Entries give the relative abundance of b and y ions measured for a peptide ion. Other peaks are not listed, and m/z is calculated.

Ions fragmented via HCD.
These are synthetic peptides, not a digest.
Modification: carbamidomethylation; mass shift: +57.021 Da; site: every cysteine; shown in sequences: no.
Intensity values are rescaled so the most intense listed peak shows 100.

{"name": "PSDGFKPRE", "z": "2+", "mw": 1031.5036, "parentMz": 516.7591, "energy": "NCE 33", "mz": [148.060,185.092,265.158,300.119,304.162,338.692,357.140,367.203,401.214,424.717,443.233,468.233,504.209,529.309,676.378,733.399,848.426,935.458], "intensity": [4,38,6,22,4,6,32,77,100,50,6,2,1,53,24,74,49,3], "ion": ["y1","b2","y4^2+","b3","y2","y5^2+","b4","y6^2+","y3","y7^2+","b8^2+","y8^2+","b5","y4","y5","y6","y7","y8"]}

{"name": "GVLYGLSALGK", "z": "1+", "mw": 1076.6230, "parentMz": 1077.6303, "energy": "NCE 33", "mz": [147.113,204.134,270.181,317.218,388.255,433.245,475.287,490.266,588.372,603.350,645.393,690.382,761.419,808.456,874.503,921.540], "intensity": [8,24,42,38,53,10,100,32,31,27,72,26,53,59,16,31], "ion": ["y1","y2","b3","y3","y4","b4","y5","b5","y6","b6","y7","b7","b8","y8","b9","y9"]}

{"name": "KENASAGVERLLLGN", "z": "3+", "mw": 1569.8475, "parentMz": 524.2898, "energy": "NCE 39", "mz": [133.061,190.082,258.145,303.166,372.188,443.225,521.767,530.257,564.822,578.309,601.294,634.852,657.362,658.315,685.436,691.394,719.904,757.384,814.478,886.427,970.568,1042.528,1155.612,1268.696], "intensity": [100,58,10,11,7,9,54,6,15,38,5,32,6,10,6,5,3,4,11,3,2,2,2,2], "ion": ["y1","y2","b2","y3","b3","b4","b10^2+","b5","y11^2+","b11^2+","b6","b12^2+","y13^2+","b7","y6","b13^2+","b14^2+","b8","y7","b9","y9","b10","b11","b12"]}